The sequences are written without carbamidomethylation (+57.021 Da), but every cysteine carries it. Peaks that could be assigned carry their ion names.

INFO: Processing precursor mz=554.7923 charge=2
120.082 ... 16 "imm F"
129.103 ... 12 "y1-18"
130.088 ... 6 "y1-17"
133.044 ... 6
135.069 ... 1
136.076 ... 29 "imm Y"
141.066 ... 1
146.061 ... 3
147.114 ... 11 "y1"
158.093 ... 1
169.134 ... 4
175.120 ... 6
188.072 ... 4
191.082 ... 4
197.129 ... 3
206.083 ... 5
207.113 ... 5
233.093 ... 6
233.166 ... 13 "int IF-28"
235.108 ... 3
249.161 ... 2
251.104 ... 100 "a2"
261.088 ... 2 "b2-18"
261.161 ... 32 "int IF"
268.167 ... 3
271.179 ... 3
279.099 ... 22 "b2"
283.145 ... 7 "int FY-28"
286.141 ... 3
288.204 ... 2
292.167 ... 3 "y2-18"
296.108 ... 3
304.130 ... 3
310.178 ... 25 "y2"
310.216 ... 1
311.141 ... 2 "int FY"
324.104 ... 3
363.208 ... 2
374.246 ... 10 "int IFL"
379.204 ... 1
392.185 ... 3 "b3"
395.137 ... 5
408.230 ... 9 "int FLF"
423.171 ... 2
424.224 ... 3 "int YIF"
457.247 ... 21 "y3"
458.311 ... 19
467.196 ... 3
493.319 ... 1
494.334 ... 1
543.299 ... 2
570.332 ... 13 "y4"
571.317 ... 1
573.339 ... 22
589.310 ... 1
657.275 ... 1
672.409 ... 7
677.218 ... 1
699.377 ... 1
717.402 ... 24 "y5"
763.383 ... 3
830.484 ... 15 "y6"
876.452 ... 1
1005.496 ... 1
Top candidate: DYIFLFYK
Probability correct: 0.99
Mods: none
Calculated monoisotopic mass: 1107.5641 Da
Precursor error: +5.4 ppm
Matched intensity: 71%
Backbone bonds with an ion: 6 of 7
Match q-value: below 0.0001
Neutral mass: 1107.570 Da
Residues whose order the peaks leave open: D1-Y2

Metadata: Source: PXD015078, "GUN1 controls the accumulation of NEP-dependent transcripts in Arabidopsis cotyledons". Derived from Arabidopsis thaliana. Sample details: strain: Col-0; genotype: wild type; material: seedlings (cotyledons); treatment: lincomycin; time: 6 days after sowing; extract: soluble protein fraction. Digestion protease: trypsin. Mass spectrometer: Q Exactive.